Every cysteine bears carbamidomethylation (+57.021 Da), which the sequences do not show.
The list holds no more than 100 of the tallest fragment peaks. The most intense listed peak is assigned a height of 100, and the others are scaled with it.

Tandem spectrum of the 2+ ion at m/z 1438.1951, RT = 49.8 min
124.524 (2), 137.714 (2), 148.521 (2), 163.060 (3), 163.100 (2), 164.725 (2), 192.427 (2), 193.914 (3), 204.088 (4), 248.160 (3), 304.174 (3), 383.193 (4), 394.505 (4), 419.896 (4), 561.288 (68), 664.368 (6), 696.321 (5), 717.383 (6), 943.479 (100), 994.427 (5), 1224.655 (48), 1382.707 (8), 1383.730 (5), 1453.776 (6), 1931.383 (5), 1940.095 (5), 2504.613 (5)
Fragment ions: [(943.48, "y9"), (561.29, "y5"), (1224.66, "y12"), (1382.71, "y14"), (717.38, "y7"), (1453.78, "y15"), (994.43, "b9"), (383.19, "internal-PEGV"), (248.16, "y2")]
Leading candidate: LLADEDSSYLDEAASAPAIPEGVPTDTK [90%]
Chemical formula: C124H195N29O49
Share of listed intensity explained: 79%
Bonds covered: 8 of 27
From protein: Charged multivesicular body protein 5 (CHMP5, Q9NZZ3)

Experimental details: Taxonomy: Homo sapiens. Fragmented using HCD.